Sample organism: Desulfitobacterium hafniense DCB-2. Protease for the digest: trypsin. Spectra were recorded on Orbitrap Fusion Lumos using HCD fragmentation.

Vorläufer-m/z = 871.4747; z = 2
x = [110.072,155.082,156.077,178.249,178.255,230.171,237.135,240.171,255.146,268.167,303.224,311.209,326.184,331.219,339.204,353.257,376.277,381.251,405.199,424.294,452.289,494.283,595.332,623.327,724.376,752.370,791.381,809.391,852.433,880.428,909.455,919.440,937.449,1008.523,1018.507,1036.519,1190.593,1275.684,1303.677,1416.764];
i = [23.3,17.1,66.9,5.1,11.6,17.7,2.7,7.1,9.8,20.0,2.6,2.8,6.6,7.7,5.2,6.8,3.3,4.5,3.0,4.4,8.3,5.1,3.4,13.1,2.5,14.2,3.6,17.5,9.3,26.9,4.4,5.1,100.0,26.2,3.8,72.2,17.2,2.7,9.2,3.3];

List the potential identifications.
- (+229.16)-TYEEGAGVPGLIAVH - 99%

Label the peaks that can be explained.
937.449	b7
1036.519	b8
156.077	y1
880.428	b6
1008.523	a8
110.072	H immonium
268.167	internal PGL
230.171	cleaved tag
809.391	b5
1190.593	b10
155.082	internal PG
752.370	b4
623.327	b3
255.146	y2
852.433	a6
1303.677	b11
452.289	internal PGLIA
331.219	b1
326.184	y3
919.440	b7-H2O
494.283	b2
381.251	internal PGLI
909.455	a7
1018.507	b8-H2O
791.381	b5-H2O
595.332	a3
1416.764	b12
237.135	y2-H2O
1275.684	a11
303.224	a1
724.376	a4

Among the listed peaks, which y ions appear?
y1, y2 and y3.

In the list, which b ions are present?
b1, b2, b3, b4, b5, b6, b7, b8, b10, b11 and b12.